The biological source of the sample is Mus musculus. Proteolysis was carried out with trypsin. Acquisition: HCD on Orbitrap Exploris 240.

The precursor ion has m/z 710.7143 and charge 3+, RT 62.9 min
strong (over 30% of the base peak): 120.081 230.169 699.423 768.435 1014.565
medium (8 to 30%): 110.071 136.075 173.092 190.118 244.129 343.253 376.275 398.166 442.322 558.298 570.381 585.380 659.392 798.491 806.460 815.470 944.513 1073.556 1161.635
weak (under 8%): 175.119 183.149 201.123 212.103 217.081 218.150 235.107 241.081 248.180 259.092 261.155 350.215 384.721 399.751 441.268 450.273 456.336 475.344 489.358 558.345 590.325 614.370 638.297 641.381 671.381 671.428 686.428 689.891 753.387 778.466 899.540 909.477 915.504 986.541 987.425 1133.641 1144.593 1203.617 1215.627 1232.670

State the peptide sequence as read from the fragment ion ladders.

The precursor at m/z 710.7143, charge 3+, has a neutral mass of 2129.121 Da.

Start at 19.018 (water plus a proton) and follow the y series from the C-terminus:
y1 175.119: +156.101 = R
y(n) 558.298: +383.179 = a stretch that the mass alone does not identify
y(n) 671.381: +113.083 = L/I
y(n) 768.435: +97.054 = P
y(n) 915.504: +147.069 = F
y(n) 986.541: +71.037 = A
Remainder from the last y ion to MH+: 1143.59 = a stretch that the mass alone does not identify

The b ions, taken from the N-terminus, build up from a proton (1.007):
b1 343.253: +342.246 = L/I with the terminal +229.16
b2 456.336: +113.083 = L/I
b3 585.380: +129.044 = E
b4 686.428: +101.048 = T
b5 815.470: +129.042 = E
b6 944.513: +129.043 = E
b7 1073.556: +129.043 = E
b8 1144.593: +71.037 = A
b9 1215.627: +71.034 = A

These singly charged ions give only part of the sequence: [TMT6plex]-LLETEEEAAFPL[gap 383.179]R. L stands for leucine or isoleucine, which have the same mass.

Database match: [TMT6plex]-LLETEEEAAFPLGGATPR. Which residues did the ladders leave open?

Gap 383.179 -> GGATP (383.180)
Whole peptide: calculated 2129.121 Da, measured 2129.121.

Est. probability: 99%
Fragment annotation: 175.12 (y1), 558.30 (y6), 671.38 (y7), 768.44 (y8), 384.72 (y8 2+), 915.50 (y9), 986.54 (y10), 343.25 (b1), 456.34 (b2), 585.38 (b3), 686.43 (b4), 815.47 (b5), 944.51 (b6), 1073.56 (b7), 1144.59 (b8), 1215.63 (b9), 120.08 (imm(F)), 230.17 (tag ion)